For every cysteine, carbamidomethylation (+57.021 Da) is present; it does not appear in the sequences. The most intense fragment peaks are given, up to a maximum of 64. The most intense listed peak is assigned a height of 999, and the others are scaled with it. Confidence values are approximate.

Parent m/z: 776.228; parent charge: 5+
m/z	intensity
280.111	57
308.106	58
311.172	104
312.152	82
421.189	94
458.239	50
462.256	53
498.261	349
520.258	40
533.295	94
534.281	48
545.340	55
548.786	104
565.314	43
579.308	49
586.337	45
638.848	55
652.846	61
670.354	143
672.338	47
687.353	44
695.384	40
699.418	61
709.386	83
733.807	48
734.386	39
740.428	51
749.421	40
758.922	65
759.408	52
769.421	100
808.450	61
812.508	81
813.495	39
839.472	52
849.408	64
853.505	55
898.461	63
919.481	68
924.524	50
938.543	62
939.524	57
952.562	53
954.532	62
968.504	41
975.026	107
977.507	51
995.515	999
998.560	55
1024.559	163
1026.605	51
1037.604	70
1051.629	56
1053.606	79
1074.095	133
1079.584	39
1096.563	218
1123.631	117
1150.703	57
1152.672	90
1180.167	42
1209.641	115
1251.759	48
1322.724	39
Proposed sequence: VDPVNFKLLGQCFLVVVATRNPSLLTPEVHASLDK (prob. 0.99)
Formula: C176H286N46O50S
Intensity explained: 65%
Bonds covered: 17 of 34
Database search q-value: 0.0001
Precursor neutral mass: 3876.104 Da
Marked peaks:
ion	m/z
int. CF-CO	280.111
int. CF	308.106
int. PVN	311.172
b3	312.152
int. CFL	421.189
int. PVNF	458.239
y4	462.256
y9^2	498.261
int. CFLV	520.258
y5	533.295
y10^2	548.786
int. PVNFK	586.337
y6	670.354
b6	672.338
int. PVNFKL	699.418
y21^3	749.421
y7	769.421
y8	898.461
y18^2	975.026
y9-H2O	977.507
y9	995.515
y19^2	1024.559
b9	1026.605
y20^2	1074.095
y10	1096.563
y21^2	1123.631
y22^2	1180.167
y11	1209.641
y12	1322.724

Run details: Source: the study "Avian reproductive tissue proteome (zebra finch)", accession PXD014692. The biological material was derived from Taeniopygia guttata. Gonads dounced in RIPA buffer, 150 µg protein run on NuPAGE gel, 4 molecular-weight fractions per sample, in-gel trypsin digestion, StageTip desalting; EASY-nLC 1200 C18 215-min gradient, Q Exactive HF Top20 DDA, MaxQuant LFQ. The protease used was trypsin. Fragmentation technique: HCD.